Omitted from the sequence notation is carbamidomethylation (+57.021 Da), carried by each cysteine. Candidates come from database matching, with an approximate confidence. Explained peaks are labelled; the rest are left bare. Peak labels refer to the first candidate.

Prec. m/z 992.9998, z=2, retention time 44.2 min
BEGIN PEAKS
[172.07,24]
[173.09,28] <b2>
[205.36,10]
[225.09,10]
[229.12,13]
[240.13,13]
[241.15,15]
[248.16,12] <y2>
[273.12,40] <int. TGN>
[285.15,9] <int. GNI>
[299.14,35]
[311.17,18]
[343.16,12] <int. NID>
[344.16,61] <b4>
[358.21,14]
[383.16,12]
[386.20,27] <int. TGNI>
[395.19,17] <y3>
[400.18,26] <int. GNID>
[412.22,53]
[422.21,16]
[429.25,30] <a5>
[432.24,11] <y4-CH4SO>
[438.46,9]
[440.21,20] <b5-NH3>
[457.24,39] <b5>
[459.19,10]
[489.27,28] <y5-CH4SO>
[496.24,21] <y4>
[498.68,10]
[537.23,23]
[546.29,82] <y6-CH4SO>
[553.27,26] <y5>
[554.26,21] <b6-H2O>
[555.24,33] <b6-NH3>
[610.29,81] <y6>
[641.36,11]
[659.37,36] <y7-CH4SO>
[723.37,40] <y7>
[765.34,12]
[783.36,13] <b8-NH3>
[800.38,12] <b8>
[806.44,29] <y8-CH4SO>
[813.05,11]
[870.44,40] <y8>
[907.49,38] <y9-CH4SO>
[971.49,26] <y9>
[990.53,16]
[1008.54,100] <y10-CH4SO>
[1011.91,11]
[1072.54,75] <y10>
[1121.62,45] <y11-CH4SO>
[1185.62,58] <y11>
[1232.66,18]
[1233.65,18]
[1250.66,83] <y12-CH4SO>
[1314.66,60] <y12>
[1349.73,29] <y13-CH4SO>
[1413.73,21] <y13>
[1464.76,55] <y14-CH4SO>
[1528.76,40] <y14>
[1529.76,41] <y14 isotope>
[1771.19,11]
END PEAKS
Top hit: ATGNIDVEITTFLGGTM[Oxidation]TK [secure]
Molecular formula: C85H141N21O31S; Error: +1.4 ppm; Share of listed intensity explained: 79%; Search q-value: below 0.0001; Measured neutral mass: 1983.985 Da; Order taken from the database: A1-T2, G3-N4, T18-K19

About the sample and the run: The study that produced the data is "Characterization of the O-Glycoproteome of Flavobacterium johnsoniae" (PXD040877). The sample was sourced from Flavobacterium johnsoniae UW101. Sample details: strain: UW101; extract: SDS-PAGE gel bands, trypsin digest. The digest was prepared with trypsin. The data come from Orbitrap Fusion Lumos.